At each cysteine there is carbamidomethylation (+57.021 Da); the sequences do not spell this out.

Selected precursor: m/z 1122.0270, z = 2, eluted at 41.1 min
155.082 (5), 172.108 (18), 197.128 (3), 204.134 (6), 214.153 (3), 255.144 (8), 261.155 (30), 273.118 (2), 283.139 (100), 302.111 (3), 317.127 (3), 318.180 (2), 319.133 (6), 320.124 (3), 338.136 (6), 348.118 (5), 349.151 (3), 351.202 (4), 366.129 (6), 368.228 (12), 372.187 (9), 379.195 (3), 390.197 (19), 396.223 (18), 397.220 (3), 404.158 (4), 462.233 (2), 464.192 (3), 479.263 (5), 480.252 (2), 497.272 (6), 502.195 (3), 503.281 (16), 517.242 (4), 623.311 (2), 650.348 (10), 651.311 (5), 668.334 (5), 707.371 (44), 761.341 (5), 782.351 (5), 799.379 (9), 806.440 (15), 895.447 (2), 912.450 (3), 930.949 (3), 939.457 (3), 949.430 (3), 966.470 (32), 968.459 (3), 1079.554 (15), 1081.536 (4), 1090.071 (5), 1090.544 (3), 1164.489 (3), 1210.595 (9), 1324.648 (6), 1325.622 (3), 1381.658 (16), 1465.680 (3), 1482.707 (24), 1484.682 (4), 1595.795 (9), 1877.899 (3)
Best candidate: [+27.9949]-SSYPGQITGNMICVGFLEGGK
Probability correct: 0.35
Runners-up: S[+27.9949]SYPGQITGNMICVGFLEGGK (prob. 0.25); SS[+27.9949]YPGQITGNMICVGFLEGGK (prob. 0.25)
Protein: Trypsin (P00761)
Organism: Sus scrofa
Measured neutral mass: 2242.039 Da
Matched peaks (top candidate):
155.082 5 int PG
172.108 18 none
197.128 3 none
204.134 6 y2+
214.153 3 none
255.144 8 none
261.155 30 y3+
273.118 2 int TGN
283.139 100 int PGQ
302.111 3 none
317.127 3 int CVG
318.180 2 int GFL
319.133 6 none
320.124 3 none
338.136 6 a3+
348.118 5 b3-H2O+
349.151 3 none
351.202 4 none
366.129 6 b3+
368.228 12 none
372.187 9 y4-H2O+
379.195 3 none
390.197 19 y4+
396.223 18 int PGQI
397.220 3 none
404.158 4 int TGNM
462.233 2 none
464.192 3 int CVGF
479.263 5 none
480.252 2 none
497.272 6 int PGQIT
502.195 3 b5-H2O+
503.281 16 y5+
517.242 4 none
623.311 2 none
650.348 10 y6+
651.311 5 none
668.334 5 none
707.371 44 y7+
761.341 5 b7+
782.351 5 none
799.379 9 none
806.440 15 y8+
895.447 2 none
912.450 3 none
930.949 3 y18-NH3++
939.457 3 y18++
949.430 3 none
966.470 32 y9+
968.459 3 none
1079.554 15 y10+
1081.536 4 none
1090.071 5 none
1090.544 3 none
1164.489 3 b11+
1210.595 9 y11+
1324.648 6 y12+
1325.622 3 none
1381.658 16 y13+
1465.680 3 y14-NH3+
1482.707 24 y14+
1484.682 4 none
1595.795 9 y15+
1877.899 3 none

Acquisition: The sample material stems from Plasmodium falciparum D10. Sample conditions: strain: D10; material: asexual erythrocytic stage parasites (saponin-isolated); treatment: anti-HA immunoprecipitation; medium: RPMI1640-albumax in human erythrocytes; time: asynchronous culture; extract: anti-HA immunoprecipitate, in-gel trypsin digest. The protein sample was treated with trypsin for digestion. Mass spectrometer: Q Exactive HF. Fragmentation method: HCD.